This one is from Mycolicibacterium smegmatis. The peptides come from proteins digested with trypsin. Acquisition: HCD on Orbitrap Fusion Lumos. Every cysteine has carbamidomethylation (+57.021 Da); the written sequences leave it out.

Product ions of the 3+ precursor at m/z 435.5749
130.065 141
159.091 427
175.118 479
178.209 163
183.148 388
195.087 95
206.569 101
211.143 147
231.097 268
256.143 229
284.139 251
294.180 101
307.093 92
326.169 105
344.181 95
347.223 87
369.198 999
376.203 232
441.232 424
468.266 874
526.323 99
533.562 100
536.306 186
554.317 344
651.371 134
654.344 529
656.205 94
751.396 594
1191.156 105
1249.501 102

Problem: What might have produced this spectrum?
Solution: PLTELPWVGHR
Confidence: almost certain
Could also be: none

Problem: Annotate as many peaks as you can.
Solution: 159.091 (imm(W)); 175.118 (y1); 183.148 (a2); 195.087 (int(GH)); 211.143 (b2); 231.097 (int(TE)); 256.143 (int(PW-CO)); 284.139 (int(PW)); 294.180 (b3-H2O); 326.169 (int(LTE-H2O)); 344.181 (int(LTE)); 369.198 (y3); 376.203 (y6^2+); 441.232 (b4); 468.266 (y4); 526.323 (a5); 536.306 (b5-H2O); 554.317 (b5); 651.371 (b6); 654.344 (y5); 751.396 (y6)

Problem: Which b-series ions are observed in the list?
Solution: b2, b4, b5 and b6.

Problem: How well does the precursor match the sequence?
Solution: We calculate m/z 435.5752, so the error is -0.6 ppm.

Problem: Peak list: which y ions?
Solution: y1, y3, y4, y5 and y6.

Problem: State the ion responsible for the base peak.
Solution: mz=369.198; ion=y3; description=the last 3 residues (GHR), charge 1+